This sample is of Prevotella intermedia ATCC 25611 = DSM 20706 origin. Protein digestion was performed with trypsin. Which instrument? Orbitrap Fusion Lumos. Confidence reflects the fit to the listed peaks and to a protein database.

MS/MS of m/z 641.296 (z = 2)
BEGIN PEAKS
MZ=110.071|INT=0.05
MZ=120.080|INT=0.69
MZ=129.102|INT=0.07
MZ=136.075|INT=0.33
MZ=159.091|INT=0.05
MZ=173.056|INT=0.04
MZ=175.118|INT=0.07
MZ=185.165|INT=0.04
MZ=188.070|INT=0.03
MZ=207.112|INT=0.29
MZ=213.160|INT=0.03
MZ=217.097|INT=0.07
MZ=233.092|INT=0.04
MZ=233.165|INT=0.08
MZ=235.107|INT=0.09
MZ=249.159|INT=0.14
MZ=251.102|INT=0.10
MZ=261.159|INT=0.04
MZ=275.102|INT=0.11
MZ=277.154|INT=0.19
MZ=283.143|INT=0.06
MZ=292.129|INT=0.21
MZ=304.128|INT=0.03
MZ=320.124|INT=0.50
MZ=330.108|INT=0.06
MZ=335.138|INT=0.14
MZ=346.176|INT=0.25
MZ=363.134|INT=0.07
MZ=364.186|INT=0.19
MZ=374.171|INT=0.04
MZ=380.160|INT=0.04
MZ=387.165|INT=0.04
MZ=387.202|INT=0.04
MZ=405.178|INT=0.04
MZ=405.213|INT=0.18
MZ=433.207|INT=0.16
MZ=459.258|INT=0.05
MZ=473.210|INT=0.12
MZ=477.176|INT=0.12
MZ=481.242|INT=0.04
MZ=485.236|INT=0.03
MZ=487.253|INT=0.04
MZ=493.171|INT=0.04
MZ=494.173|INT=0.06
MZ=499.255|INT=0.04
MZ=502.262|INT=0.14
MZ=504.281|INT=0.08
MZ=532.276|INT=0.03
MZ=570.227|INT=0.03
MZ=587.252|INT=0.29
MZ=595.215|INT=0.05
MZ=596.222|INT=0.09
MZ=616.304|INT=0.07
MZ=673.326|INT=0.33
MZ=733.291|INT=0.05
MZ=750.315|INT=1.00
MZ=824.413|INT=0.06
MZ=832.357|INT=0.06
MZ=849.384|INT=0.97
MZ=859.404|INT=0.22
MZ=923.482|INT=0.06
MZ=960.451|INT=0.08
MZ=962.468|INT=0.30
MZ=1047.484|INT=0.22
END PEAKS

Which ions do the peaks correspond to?
mz,ion
175.118,y1 +R
405.213,y3 +TE
502.262,y4 +P
616.304,y5 +N
673.326,y6 +G
859.404,y7 +W
960.451,y8 +T
1047.484,y9 +S
235.107,b2 +SF
387.202,y3-H2O
485.236,y4-NH3
217.097,b2-H2O
304.128,b3-H2O
405.178,b4-H2O
207.112,a2
120.080,imm. F
159.091,imm. W

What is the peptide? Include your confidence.
1) SFSTWGNPTER | very strong

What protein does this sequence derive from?
TonB-dependent receptor (CUC04_01990, A0A2G9IFD4), residues 227 to 237 (other genes whose proteins hold it: 13).

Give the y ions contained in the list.
y1, y3, y4, y5, y6, y7, y8 and y9.

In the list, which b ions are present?
b2.